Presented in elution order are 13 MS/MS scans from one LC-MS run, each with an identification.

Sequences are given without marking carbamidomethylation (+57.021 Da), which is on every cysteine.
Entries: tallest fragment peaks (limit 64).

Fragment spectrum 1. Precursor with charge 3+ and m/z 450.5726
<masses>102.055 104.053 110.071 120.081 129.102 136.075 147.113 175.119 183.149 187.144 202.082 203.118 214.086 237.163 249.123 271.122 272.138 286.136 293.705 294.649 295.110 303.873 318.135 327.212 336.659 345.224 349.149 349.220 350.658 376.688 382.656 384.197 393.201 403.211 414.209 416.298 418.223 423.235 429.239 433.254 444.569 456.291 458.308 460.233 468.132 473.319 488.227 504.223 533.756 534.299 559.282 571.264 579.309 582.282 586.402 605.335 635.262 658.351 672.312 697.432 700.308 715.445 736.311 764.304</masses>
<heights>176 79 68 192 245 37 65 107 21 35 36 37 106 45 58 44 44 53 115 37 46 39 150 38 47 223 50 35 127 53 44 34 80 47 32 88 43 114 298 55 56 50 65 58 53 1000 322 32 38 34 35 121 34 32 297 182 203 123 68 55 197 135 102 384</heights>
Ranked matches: {"MRAEM[+15.9949]ELGLRK": 0.85, "M[+15.9949]RAEMELGLRK": 0.15}
Calculated monoisotopic mass: 1348.6955 Da | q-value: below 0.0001 | Order not shown by the fragments: M1-E4, L9-R10
Assigned peaks for the leading candidate: 147.113 -> y1 +K, 416.298 -> y3 +LR, 473.319 -> y4 +G, 237.163 -> y4^2, 586.402 -> y5 +L, 293.705 -> y5^2, 715.445 -> y6 +E, 488.227 -> b4, 635.262 -> b5 +M[+15.9949], 318.135 -> b5^2, 764.304 -> b6 +E, 382.656 -> b6^2, 129.102 -> y1-18, 456.291 -> y4-17, 697.432 -> y6-18, 349.220 -> y6-18^2, 271.122 -> b2-17, 571.264 -> b5-64, 700.308 -> b6-64, 460.233 -> a4, 736.311 -> a6, 429.239 -> prec-64^3, 444.569 -> prec-18^3, 327.212 -> internal GLR, 504.223 -> internal RAEM[+15.9949], 102.055 -> immonium E, 104.053 -> immonium M

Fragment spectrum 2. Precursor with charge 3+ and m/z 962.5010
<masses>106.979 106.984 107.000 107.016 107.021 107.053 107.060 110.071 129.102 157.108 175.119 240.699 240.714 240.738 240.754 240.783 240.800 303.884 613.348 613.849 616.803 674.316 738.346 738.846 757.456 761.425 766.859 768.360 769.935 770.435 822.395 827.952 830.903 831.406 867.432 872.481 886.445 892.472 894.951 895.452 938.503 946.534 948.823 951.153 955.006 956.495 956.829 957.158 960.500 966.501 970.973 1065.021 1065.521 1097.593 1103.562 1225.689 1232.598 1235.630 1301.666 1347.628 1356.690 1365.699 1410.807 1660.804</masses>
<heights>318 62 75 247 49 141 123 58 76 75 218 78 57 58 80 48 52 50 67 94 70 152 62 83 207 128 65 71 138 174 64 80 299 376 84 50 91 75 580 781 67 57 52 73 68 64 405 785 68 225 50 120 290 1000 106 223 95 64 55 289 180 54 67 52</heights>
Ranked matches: {"RQPQEEVVHEDQGKKPQDQLVIER": 0.99}
Calculated monoisotopic mass: 2884.4791 Da | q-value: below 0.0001 | Order not shown by the fragments: R1-E6, P16-Q17, Q19-E23
Assigned peaks: 175.119 -> y1 +R, 757.456 -> y6, 872.481 -> y7 +D, 1097.593 -> y9 +PQ, 1225.689 -> y10 +K, 613.348 -> y10^2, 1410.807 -> y12 +GK, 769.935 -> y13^2 +Q, 960.500 -> y16^2 +HED, 768.360 -> b6, 867.432 -> b7 +V, 966.501 -> b8 +V, 1103.562 -> b9 +H, 1232.598 -> b10 +E, 616.803 -> b10^2, 1347.628 -> b11 +D, 674.316 -> b11^2, 738.346 -> b12^2 +Q, 766.859 -> b13^2 +G, 1660.804 -> b14 +K, 830.903 -> b14^2, 894.951 -> b15^2 +K, 1065.021 -> b18^2 +PQD, 157.108 -> y1-18, 761.425 -> y13-17^2, 1356.690 -> y23-17^2, 822.395 -> b14-17^2, 886.445 -> b15-17^2, 938.503 -> a8, 956.495 -> prec-18^3, 956.829 -> prec-17^3, 110.071 -> immonium H, 613.849 -> y10^2 13C, 738.846 -> b12^2 13C, 770.435 -> y13^2 13C, 831.406 -> b14^2 13C, 895.452 -> b15^2 13C, 957.158 -> prec-17^3 13C, 1065.521 -> b18^2 13C

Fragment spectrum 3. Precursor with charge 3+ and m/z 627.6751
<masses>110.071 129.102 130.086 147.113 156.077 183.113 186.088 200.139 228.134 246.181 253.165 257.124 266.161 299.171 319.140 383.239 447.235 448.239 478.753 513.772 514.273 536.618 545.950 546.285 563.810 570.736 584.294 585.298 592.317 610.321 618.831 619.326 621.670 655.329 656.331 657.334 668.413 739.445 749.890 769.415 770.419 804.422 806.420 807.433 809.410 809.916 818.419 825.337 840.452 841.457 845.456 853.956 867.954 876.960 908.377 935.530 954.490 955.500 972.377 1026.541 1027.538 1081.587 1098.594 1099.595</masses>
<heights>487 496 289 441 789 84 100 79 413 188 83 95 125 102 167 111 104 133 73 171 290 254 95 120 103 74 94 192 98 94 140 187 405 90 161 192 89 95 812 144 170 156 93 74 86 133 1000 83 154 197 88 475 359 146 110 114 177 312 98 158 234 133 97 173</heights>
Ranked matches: {"LREIVGASTNWRDHVK": 0.99}
Calculated monoisotopic mass: 1880.0017 Da | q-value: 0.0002 | Order not shown by the fragments: L1-R2, E3-G6, S8-T9, W11-D13
Assigned peaks: 147.113 -> y1 +K, 246.181 -> y2 +V, 383.239 -> y3 +H, 840.452 -> y6 +WRD, 954.490 -> y7 +N, 806.420 -> y14^2, 668.413 -> b6, 739.445 -> b7 +A, 749.890 -> b13^2, 818.419 -> b14^2 +H, 867.954 -> b15^2 +V, 129.102 -> y1-18, 130.086 -> y1-17, 253.165 -> b2-17, 809.410 -> b14-18^2, 621.670 -> prec-18^3, 228.134 -> internal VGA, 110.071 -> immonium H, 809.916 -> b14-18^2 13C

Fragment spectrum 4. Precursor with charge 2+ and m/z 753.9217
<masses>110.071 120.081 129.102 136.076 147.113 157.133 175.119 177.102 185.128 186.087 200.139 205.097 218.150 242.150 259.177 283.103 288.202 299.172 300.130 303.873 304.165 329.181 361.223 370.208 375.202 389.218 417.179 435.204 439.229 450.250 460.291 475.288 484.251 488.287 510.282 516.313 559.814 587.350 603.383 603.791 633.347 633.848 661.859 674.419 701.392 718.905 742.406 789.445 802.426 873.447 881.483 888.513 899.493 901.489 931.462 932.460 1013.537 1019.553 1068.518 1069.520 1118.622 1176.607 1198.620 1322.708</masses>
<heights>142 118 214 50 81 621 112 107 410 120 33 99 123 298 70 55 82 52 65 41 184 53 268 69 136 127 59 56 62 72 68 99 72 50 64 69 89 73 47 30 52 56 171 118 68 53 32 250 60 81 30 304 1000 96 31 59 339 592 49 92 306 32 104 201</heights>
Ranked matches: {"AIGFVMVDAKKEAK": 0.99}
Calculated monoisotopic mass: 1505.8276 Da | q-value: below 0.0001 | Order not shown by the fragments: A1-I2, K11-E12
Assigned peaks: 147.113 -> y1 +K, 218.150 -> y2 +A, 475.288 -> y4 +KE, 603.383 -> y5 +K, 674.419 -> y6 +A, 789.445 -> y7 +D, 888.513 -> y8 +V, 1019.553 -> y9 +M, 510.282 -> y9^2, 1118.622 -> y10 +V, 559.814 -> y10^2, 633.347 -> y11^2 +F, 1322.708 -> y12 +G, 661.859 -> y12^2, 185.128 -> b2 +AI, 242.150 -> b3 +G, 389.218 -> b4 +F, 488.287 -> b5 +V, 129.102 -> y1-18, 200.139 -> y2-18, 329.181 -> y3-18, 157.133 -> a2, 361.223 -> a4, 460.291 -> a5, 177.102 -> internal GF-28, 205.097 -> internal GF, 304.165 -> internal GFV, 417.179 -> internal MVDA, 435.204 -> internal GFVM, 120.081 -> immonium F, 633.848 -> y11^2 13C

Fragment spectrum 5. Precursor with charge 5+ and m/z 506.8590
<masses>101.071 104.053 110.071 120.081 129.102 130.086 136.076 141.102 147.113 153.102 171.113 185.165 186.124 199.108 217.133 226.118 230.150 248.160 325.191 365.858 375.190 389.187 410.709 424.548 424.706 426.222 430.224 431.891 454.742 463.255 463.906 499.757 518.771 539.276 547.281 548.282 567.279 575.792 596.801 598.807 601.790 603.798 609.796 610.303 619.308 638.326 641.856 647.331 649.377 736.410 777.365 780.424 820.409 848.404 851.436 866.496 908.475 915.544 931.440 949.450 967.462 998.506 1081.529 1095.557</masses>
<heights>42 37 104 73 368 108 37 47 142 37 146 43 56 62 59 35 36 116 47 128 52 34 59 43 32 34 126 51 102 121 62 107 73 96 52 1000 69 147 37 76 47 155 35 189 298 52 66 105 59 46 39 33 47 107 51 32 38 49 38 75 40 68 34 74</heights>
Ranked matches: {"KNVLGHMQQGGSPTPFDRNFATK": 0.99}
Calculated monoisotopic mass: 2529.2547 Da | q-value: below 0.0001 | Order not shown by the fragments: K1-H6, R18-A21
Assigned peaks: 147.113 -> y1 +K, 248.160 -> y2 +T, 736.410 -> y6, 851.436 -> y7 +D, 426.222 -> y7^2, 998.506 -> y8 +F, 499.757 -> y8^2, 1095.557 -> y9 +P, 548.282 -> y9^2, 365.858 -> y9^3, 598.807 -> y10^2 +T, 647.331 -> y11^2 +P, 431.891 -> y11^3, 649.377 -> b6, 325.191 -> b6^2, 217.133 -> b6^3, 780.424 -> b7 +M, 908.475 -> b8 +Q, 454.742 -> b8^2, 518.771 -> b9^2 +Q, 547.281 -> b10^2 +G, 575.792 -> b11^2 +G, 619.308 -> b12^2 +S, 129.102 -> y1-18, 130.086 -> y1-17, 230.150 -> y2-18, 539.276 -> y9-18^2, 638.326 -> y11-18^2, 226.118 -> b2-17, 567.279 -> b11-17^2, 610.303 -> b12-18^2, 967.462 -> b18-17^2, 171.113 -> internal LG, 199.108 -> internal PT, 777.365 -> internal PFDRNF, 101.071 -> immonium Q, 104.053 -> immonium M, 110.071 -> immonium H, 120.081 -> immonium F

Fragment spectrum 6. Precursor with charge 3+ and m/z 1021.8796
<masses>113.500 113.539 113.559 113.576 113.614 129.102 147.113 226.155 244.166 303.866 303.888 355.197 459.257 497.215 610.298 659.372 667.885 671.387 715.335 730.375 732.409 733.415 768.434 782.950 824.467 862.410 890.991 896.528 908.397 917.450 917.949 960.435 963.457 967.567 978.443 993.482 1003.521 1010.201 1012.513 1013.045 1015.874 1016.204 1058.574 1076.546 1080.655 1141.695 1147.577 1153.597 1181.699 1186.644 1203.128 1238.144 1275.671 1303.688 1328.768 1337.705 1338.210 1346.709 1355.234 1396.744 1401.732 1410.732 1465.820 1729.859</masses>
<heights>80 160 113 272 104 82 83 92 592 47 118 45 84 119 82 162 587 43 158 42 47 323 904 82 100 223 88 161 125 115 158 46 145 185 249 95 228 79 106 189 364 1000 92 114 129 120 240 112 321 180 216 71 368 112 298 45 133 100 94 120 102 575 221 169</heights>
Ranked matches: {"QKNRPNRLIVDEAINEDNSVVSLSQPK": 0.90}
Calculated monoisotopic mass: 3062.6109 Da | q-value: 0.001 | Order not shown by the fragments: Q1-D11, A13-I14, N15-D17, N18-V20, S22-L23
Assigned peaks: 147.113 -> y1 +K, 244.166 -> y2 +P, 459.257 -> y4 +SQ, 659.372 -> y6 +SL, 1058.574 -> y10, 1729.859 -> y16, 667.885 -> b11^2, 732.409 -> b12^2 +E, 824.467 -> b14^2 +AI, 1003.521 -> b17^2 +NED, 1153.597 -> b20^2 +NSV, 1203.128 -> b21^2 +V, 1346.709 -> b24^2 +SLS, 1410.732 -> b25^2 +Q, 129.102 -> y1-18, 226.155 -> y2-18, 355.197 -> y3-17, 1337.705 -> b24-18^2, 1401.732 -> b25-18^2, 1015.874 -> prec-18^3, 1016.204 -> prec-17^3, 1338.210 -> b24-18^2 13C

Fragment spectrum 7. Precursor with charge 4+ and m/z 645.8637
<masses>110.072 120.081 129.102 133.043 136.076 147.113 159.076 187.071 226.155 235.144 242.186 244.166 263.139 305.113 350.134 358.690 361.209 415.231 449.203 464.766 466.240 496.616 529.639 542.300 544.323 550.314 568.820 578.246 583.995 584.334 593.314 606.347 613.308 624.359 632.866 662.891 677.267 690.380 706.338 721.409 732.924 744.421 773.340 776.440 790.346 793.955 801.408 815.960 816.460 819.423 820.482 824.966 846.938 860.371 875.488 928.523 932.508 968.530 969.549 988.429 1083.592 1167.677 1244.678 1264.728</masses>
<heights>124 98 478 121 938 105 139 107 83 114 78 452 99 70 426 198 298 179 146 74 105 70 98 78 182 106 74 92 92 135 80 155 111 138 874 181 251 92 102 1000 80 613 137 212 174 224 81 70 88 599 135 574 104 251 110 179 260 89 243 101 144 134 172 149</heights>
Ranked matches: {"IKLDGYELPSSLPPHLVPPSHRK": 0.99}
Calculated monoisotopic mass: 2579.4224 Da | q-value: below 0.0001 | Order not shown by the fragments: I1-K2, L3-Y6, S11-L12, P14-L16, P19-R22
Assigned peaks: 147.113 -> y1 +K, 624.359 -> y5, 721.409 -> y6 +P, 361.209 -> y6^2, 820.482 -> y7 +V, 1167.677 -> y10 +PHL, 1264.728 -> y11 +P, 632.866 -> y11^2, 732.924 -> y13^2 +SL, 776.440 -> y14^2 +S, 824.966 -> y15^2 +P, 550.314 -> y15^3, 242.186 -> b2 +IK, 690.380 -> b6, 819.423 -> b7 +E, 932.508 -> b8 +L, 129.102 -> y1-18, 606.347 -> y5-18, 815.960 -> y15-18^2, 816.460 -> y15-17^2, 801.408 -> b7-18, 593.314 -> b11-18^2, 350.134 -> internal GYE, 449.203 -> internal LDGY, 544.323 -> internal PPHLV, 110.072 -> immonium H, 136.076 -> immonium Y
Likely co-fragmented peptide: HFNYDICQSCFFSGR, 3+, precursor 646.61. Ions: 466.240 -> y4, 613.308 -> y5, 677.267 -> b5, 773.340 -> y6, 790.346 -> b6, 860.371 -> y7, 988.429 -> y8

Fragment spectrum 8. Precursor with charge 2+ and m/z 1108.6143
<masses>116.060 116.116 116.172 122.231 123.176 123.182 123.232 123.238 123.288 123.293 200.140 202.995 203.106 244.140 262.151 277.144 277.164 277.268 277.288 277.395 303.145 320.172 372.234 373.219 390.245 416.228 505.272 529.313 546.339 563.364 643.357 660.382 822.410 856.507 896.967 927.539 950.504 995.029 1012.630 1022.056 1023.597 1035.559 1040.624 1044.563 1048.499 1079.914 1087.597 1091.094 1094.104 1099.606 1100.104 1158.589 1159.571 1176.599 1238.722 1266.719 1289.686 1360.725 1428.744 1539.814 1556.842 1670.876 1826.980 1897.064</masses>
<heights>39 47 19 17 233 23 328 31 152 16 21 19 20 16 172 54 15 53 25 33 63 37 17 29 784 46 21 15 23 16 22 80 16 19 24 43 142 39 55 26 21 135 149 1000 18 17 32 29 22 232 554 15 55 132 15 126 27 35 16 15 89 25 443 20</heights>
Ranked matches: {"YRILNPVAIPEGQFIDSRK": 0.99}
Calculated monoisotopic mass: 2215.2113 Da | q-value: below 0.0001 | Order not shown by the fragments: Y1-R2, P6-V7, P10-E11, G12-I15, S17-R18
Assigned peaks: 390.245 -> y3 +SRK, 505.272 -> y4 +D, 950.504 -> y8, 1176.599 -> y10 +PE, 1289.686 -> y11 +I, 1360.725 -> y12 +A, 1556.842 -> y14 +PV, 1670.876 -> y15 +N, 1897.064 -> y17 +IL, 320.172 -> b2 +YR, 546.339 -> b4 +IL, 660.382 -> b5 +N, 856.507 -> b7 +PV, 927.539 -> b8 +A, 1040.624 -> b9 +I, 1266.719 -> b11 +PE, 1826.980 -> b16, 1035.559 -> b18^2 +SR, 372.234 -> y3-18, 373.219 -> y3-17, 1158.589 -> y10-18, 1159.571 -> y10-17, 1539.814 -> y14-17, 303.145 -> b2-17, 416.228 -> b3-17, 529.313 -> b4-17, 643.357 -> b5-17, 1023.597 -> b9-17, 1012.630 -> a9, 1238.722 -> a11, 1099.606 -> prec-18^2, 1100.104 -> prec-17^2, 244.140 -> internal SR

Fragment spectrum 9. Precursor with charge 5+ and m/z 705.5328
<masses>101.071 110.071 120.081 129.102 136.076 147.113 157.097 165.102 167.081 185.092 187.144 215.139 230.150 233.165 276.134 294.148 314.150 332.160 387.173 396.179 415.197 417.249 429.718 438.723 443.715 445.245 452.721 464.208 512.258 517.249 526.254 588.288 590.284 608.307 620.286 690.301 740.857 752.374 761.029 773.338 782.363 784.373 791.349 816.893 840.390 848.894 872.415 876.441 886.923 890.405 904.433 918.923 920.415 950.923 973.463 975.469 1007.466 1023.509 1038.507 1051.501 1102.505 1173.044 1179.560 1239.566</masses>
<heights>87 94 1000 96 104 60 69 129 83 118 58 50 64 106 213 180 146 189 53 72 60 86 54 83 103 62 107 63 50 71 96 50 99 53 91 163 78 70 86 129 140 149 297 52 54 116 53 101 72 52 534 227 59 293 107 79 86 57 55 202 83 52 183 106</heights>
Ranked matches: {"FRCPETLFQPSFIGM[+15.9949]ESAGIHETTYNSIM[+15.9949]K": 0.99}
Calculated monoisotopic mass: 3522.6258 Da | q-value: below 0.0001 | Order not shown by the fragments: F1-C3, P4-E5, P10-F12, G14-M15, A18-I20, T24-Y25, N26-I28
Assigned peaks: 147.113 -> y1 +K, 294.148 -> y2 +M[+15.9949], 608.307 -> y5 +NSI, 872.415 -> y7 +TY, 973.463 -> y8 +T, 1102.505 -> y9 +E, 1239.566 -> y10 +H, 620.286 -> y10^2, 740.857 -> y13^2 +AGI, 784.373 -> y14^2 +S, 848.894 -> y15^2 +E, 950.923 -> y17^2 +GM[+15.9949], 1007.466 -> y18^2 +I, 1173.044 -> y21^2 +PSF, 782.363 -> y21^3, 464.208 -> b3 +FRC, 690.301 -> b5 +PE, 791.349 -> b6 +T, 396.179 -> b6^2, 904.433 -> b7 +L, 452.721 -> b7^2, 1051.501 -> b8 +F, 526.254 -> b8^2, 1179.560 -> b9 +Q, 590.284 -> b9^2, 129.102 -> y1-18, 230.150 -> y2-64, 1038.507 -> y9-64, 588.288 -> y10-64^2, 752.374 -> y14-64^2, 816.893 -> y15-64^2, 918.923 -> y17-64^2, 975.469 -> y18-64^2, 773.338 -> b6-18, 387.173 -> b6-18^2, 443.715 -> b7-18^2, 517.249 -> b8-18^2, 876.441 -> a7, 1023.509 -> a8, 157.097 -> internal PS-28, 167.081 -> internal PS-18, 185.092 -> internal PS, 187.144 -> internal TL-28, 215.139 -> internal TL, 276.134 -> internal FQ, 314.150 -> internal PSF-18, 332.160 -> internal PSF, 445.245 -> internal PSFI, 101.071 -> immonium Q, 110.071 -> immonium H, 120.081 -> immonium F, 136.076 -> immonium Y

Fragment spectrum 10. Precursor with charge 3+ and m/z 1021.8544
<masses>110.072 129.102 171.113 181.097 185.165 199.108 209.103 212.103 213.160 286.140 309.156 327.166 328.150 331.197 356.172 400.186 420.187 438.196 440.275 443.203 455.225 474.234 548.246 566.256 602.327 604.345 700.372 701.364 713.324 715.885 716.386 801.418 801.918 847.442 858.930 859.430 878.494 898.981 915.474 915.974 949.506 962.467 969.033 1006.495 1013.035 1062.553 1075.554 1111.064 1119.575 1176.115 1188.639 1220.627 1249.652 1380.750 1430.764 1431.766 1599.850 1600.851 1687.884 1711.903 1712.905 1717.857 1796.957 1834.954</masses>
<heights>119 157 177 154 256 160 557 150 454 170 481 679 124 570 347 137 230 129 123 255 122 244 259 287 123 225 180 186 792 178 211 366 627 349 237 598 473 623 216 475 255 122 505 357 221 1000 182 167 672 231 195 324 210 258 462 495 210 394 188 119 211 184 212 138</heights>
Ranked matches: {"[-17.0265]-QQPTQFINPETPGYVGFANLPNQVHRK": 0.90}
Calculated monoisotopic mass: 3062.5363 Da | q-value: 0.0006 | Order not shown by the fragments: Q1-T4, P9-E10, P12-V15, G16-L20, P21-V24, H25-K27
Assigned peaks: 440.275 -> y3 +HRK, 878.494 -> y7, 1380.750 -> y12, 1796.957 -> y16, 898.981 -> y16^2, 949.506 -> y17^2 +T, 1062.553 -> y19^2 +PE, 1119.575 -> y20^2 +N, 1176.115 -> y21^2 +I, 1249.652 -> y22^2 +F, 438.196 -> b4, 566.256 -> b5 +Q, 713.324 -> b6 +F, 129.102 -> y1-18, 1111.064 -> y20-17^2, 420.187 -> b4-18, 548.246 -> b5-18, 212.103 -> a2, 309.156 -> a3, 327.166 -> internal QPT, 328.150 -> internal PET, 455.225 -> internal QPTQ, 474.234 -> internal PTQF, 701.364 -> internal PTQFIN, 110.072 -> immonium H

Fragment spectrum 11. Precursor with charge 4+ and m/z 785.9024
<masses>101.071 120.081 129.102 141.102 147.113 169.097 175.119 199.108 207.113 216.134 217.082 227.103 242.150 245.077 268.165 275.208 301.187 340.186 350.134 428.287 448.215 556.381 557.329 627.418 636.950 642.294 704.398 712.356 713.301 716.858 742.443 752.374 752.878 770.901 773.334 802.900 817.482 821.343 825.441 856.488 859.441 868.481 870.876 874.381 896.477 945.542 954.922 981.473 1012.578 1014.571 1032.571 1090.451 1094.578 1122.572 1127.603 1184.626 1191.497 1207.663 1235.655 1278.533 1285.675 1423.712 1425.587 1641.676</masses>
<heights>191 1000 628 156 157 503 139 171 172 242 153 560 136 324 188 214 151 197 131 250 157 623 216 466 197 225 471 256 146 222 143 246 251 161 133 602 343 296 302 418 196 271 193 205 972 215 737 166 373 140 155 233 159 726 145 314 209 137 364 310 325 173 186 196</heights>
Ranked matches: {"SKIVEFLQSFDEITAM[+15.9949]TGDGVNDAPALKK": 0.99}
Calculated monoisotopic mass: 3139.5747 Da | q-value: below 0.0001 | Order not shown by the fragments: S1-K2, I3-V4, D11-E12, G20-V21, P25-L27
Assigned peaks: 147.113 -> y1 +K, 275.208 -> y2 +K, 556.381 -> y5 +PAL, 627.418 -> y6 +A, 742.443 -> y7 +D, 856.488 -> y8 +N, 1012.578 -> y10 +GV, 1127.603 -> y11 +D, 1184.626 -> y12 +G, 1285.675 -> y13 +T, 716.858 -> y14^2 +M[+15.9949], 752.374 -> y15^2 +A, 802.900 -> y16^2 +T, 859.441 -> y17^2 +I, 981.473 -> y19^2 +DE, 216.134 -> b2 +SK, 428.287 -> b4 +IV, 557.329 -> b5 +E, 704.398 -> b6 +F, 817.482 -> b7 +L, 945.542 -> b8 +Q, 1032.571 -> b9 +S, 1423.712 -> b12 +FDE, 712.356 -> b12^2, 129.102 -> y1-18, 770.901 -> y16-64^2, 199.108 -> b2-17, 141.102 -> internal AP-28, 169.097 -> internal AP, 217.082 -> internal DE-28, 242.150 -> internal LQ, 245.077 -> internal DE, 350.134 -> internal SFD, 101.071 -> immonium Q, 120.081 -> immonium F, 752.878 -> y15^2 13C
Likely co-fragmented peptide: FRFNFLAPELPAVSEFSTSETMGHSADR, 4+, precursor 786.63. Ions: 175.119 -> y1, 448.215 -> y4, 642.294 -> y6, 773.334 -> y7, 825.441 -> b6, 874.381 -> y8, 896.477 -> b7, 1090.451 -> y10, 1122.572 -> b9, 1191.497 -> y11, 1235.655 -> b10, 1278.533 -> y12, 1641.676 -> y15

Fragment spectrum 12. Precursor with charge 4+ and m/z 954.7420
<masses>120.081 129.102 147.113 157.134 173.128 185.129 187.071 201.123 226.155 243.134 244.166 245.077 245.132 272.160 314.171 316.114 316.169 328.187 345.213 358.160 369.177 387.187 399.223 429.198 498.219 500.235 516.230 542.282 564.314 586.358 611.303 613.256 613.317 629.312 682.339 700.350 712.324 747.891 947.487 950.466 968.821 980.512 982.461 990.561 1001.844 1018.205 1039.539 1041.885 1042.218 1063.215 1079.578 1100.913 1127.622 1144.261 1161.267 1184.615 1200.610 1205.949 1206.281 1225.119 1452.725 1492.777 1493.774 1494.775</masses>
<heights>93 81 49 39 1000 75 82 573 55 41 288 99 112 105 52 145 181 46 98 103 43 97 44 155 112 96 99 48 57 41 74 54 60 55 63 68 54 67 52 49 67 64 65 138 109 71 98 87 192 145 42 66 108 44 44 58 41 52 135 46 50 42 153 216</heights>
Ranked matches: {"SLADELALVDVLEDKLKGEM[+15.9949]M[+15.9949]DLQHGSLFLQTPK": 0.90}
Calculated monoisotopic mass: 3814.9373 Da | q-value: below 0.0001 | Order not shown by the fragments: S1-L2, D10-K17, G18-Q24, G26-F29, L30-Q31
Assigned peaks: 147.113 -> y1 +K, 244.166 -> y2 +P, 345.213 -> y3 +T, 586.358 -> y5 +LQ, 990.561 -> y9, 1127.622 -> y10 +H, 564.314 -> y10^2, 982.461 -> y17^2, 1452.725 -> y25^2, 968.821 -> y25^3, 1001.844 -> y26^3 +V, 1039.539 -> y27^3 +L, 1063.215 -> y28^3 +A, 1100.913 -> y29^3 +L, 1205.949 -> y32^3 +ADE, 201.123 -> b2 +SL, 272.160 -> b3 +A, 387.187 -> b4 +D, 516.230 -> b5 +E, 629.312 -> b6 +L, 700.350 -> b7 +A, 129.102 -> y1-18, 226.155 -> y2-18, 328.187 -> y3-17, 950.466 -> y17-64^2, 369.177 -> b4-18, 498.219 -> b5-18, 611.303 -> b6-18, 682.339 -> b7-18, 173.128 -> a2, 157.134 -> internal LA-28, 185.129 -> internal LA, 187.071 -> internal AD, 243.134 -> internal EL, 245.077 -> internal DE, 314.171 -> internal ELA, 316.114 -> internal ADE, 358.160 -> internal DEL, 399.223 -> internal ALVD, 429.198 -> internal LADE, 120.081 -> immonium F, 1206.281 -> y32^3 13C

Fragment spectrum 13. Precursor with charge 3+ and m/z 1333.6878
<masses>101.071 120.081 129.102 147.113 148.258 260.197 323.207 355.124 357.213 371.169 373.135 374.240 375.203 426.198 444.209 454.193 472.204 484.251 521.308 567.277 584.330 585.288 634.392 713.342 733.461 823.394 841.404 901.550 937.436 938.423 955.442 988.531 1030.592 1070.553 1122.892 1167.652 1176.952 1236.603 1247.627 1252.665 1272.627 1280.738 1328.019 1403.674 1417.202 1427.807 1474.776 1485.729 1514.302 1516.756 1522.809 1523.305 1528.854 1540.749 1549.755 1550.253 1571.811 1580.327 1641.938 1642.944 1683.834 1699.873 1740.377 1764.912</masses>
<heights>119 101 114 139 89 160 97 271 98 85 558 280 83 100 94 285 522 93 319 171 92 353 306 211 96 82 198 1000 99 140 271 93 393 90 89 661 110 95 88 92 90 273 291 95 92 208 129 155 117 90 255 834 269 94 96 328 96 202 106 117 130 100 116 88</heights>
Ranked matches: {"EDQVLQQNPPKFDKIEDMAMLTFLHEPAVLFNLK": 0.99}
Calculated monoisotopic mass: 3998.0322 Da | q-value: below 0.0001 | Order not shown by the fragments: E1-Q3, P9-M20, P27-A28
Assigned peaks: 147.113 -> y1 +K, 260.197 -> y2 +L, 374.240 -> y3 +N, 521.308 -> y4 +F, 634.392 -> y5 +L, 733.461 -> y6 +V, 901.550 -> y8 +PA, 1030.592 -> y9 +E, 1167.652 -> y10 +H, 584.330 -> y10^2, 1280.738 -> y11 +L, 1427.807 -> y12 +F, 1528.854 -> y13 +T, 1641.938 -> y14 +L, 1522.809 -> y26^2, 373.135 -> b3 +EDQ, 472.204 -> b4 +V, 585.288 -> b5 +L, 713.342 -> b6 +Q, 841.404 -> b7 +Q, 955.442 -> b8 +N, 1549.755 -> b26^2, 129.102 -> y1-18, 357.213 -> y3-17, 1514.302 -> y26-17^2, 355.124 -> b3-18, 454.193 -> b4-18, 567.277 -> b5-18, 823.394 -> b7-18, 937.436 -> b8-18, 938.423 -> b8-17, 1540.749 -> b26-18^2, 444.209 -> a4, 1328.019 -> prec-17^3, 323.207 -> internal PPK, 371.169 -> internal QQN, 375.203 -> internal LFN, 484.251 -> internal LQQN, 101.071 -> immonium Q, 120.081 -> immonium F, 1523.305 -> y26^2 13C, 1550.253 -> b26^2 13C, 1642.944 -> y14 13C

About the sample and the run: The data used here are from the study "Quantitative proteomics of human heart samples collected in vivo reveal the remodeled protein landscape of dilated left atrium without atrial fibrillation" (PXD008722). Sampled organism(s): Homo sapiens. Sample conditions: material: right atrium biopsy; clinical group: mitral valve regurgitation; fraction: 5. The sample was digested using trypsin. Mass spectrometer: Q Exactive. Fragmentation method: HCD.